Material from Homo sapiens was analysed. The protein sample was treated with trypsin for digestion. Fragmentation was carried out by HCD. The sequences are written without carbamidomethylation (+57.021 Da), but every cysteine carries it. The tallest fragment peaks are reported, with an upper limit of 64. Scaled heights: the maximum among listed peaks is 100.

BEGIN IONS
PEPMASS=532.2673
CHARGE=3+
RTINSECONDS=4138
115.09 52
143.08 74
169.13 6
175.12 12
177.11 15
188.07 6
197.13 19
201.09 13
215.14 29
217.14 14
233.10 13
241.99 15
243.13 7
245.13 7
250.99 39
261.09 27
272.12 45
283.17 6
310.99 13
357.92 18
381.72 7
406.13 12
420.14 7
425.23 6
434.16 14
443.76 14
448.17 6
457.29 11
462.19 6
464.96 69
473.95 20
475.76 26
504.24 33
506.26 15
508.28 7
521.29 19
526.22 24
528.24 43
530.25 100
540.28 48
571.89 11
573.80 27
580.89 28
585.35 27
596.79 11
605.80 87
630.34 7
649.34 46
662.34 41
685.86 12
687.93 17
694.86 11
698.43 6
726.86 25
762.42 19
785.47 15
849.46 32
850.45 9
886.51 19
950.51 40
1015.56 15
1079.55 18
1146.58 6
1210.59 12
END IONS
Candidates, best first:
  AAEIMETSIQAM[Oxidation]KR | 0.99
Mods: oxidation on M12; Chemical formula: C65H115N19O23S2; Intensity explained: 61%; Protein: Thyroid peroxidase (TPO, P07202); Location: 90-103; Taxon: Homo sapiens; Observed mass: 1593.780 Da; Residues the ladder does not order: A11-K13
Peak identities: y1+ (175.12) | y4+ (521.29) | y5+ (649.34) | y6+ (762.42) | y6++ (381.72) | y7+ (849.46) | y7++ (425.23) | y8+ (950.51) | y8++ (475.76) | y9+ (1079.55) | y9++ (540.28) | y10+ (1210.59) | y10++ (605.80) | y11++ (662.34) | y12++ (726.86) | b2+ (143.08) | b3+ (272.12) | y4-CH4SO+ (457.29) | y5-CH4SO+ (585.35) | y6-CH4SO+ (698.43) | y7-CH4SO+ (785.47) | y8-CH4SO+ (886.51) | y8-CH4SO++ (443.76) | y9-CH4SO+ (1015.56) | y9-CH4SO++ (508.28) | y10-CH4SO++ (573.80) | y10-H2O++ (596.79) | y12-CH4SO++ (694.86) | a2+ (115.09) | int AE (201.09) | int EI-CO (215.14) | int IM-CO (217.14) | int ME-CO (233.10) | int EI (243.13) | int IM (245.13) | int ME (261.09)